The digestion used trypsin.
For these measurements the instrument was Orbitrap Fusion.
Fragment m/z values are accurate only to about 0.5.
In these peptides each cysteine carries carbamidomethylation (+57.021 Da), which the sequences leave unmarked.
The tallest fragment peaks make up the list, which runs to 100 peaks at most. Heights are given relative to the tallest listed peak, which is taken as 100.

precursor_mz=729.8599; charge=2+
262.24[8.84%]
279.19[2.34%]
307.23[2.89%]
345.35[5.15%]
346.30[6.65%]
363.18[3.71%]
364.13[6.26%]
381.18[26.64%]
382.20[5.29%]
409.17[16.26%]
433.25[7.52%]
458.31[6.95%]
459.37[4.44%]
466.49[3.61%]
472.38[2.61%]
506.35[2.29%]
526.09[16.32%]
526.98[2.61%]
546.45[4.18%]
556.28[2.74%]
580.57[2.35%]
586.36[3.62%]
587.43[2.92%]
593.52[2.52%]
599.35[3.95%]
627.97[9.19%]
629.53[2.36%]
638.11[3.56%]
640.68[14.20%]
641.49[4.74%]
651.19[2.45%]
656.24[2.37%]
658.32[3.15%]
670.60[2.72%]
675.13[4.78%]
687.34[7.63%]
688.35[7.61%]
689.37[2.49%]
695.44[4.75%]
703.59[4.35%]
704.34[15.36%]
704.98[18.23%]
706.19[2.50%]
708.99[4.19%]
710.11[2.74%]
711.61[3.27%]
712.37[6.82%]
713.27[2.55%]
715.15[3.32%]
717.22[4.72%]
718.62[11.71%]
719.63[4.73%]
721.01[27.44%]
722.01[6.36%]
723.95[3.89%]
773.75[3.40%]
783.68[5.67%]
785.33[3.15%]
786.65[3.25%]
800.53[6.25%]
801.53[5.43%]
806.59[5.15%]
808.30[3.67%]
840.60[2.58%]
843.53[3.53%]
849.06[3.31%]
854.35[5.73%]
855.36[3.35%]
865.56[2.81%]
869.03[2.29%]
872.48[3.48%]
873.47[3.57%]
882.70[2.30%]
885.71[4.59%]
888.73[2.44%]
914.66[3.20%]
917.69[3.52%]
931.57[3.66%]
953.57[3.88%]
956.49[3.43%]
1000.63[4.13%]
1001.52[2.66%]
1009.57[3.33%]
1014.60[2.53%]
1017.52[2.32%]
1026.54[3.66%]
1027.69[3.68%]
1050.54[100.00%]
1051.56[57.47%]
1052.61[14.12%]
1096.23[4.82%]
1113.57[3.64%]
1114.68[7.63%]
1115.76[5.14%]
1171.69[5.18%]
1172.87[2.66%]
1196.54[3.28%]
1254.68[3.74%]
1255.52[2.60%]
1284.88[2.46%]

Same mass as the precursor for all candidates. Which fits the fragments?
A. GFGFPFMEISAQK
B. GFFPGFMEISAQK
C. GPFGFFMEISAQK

GFGFPFMEISAQK, option A.

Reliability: 0.99
Assigned peaks:
| m/z | ion |
|---|---|
| 1050.54 | y9 |
| 1051.56 | y9 iso1 |
| 721.01 | parent-H2O^2 |
| 381.18 | a4 |
| 526.09 | y9^2 |
| 409.17 | b4 |
| 627.97 | y11^2 |
| 262.24 | b3 |
| 433.25 | y4 |
| 346.30 | y3 |
| 546.45 | y5 |
| 953.57 | y8 |
| 1254.68 | y11 |
| 1026.54 | b9 |
| 1113.57 | b10 |
| 658.32 | y6-NH3 |
| 1255.52 | y11 iso1 |
| 506.35 | b5 |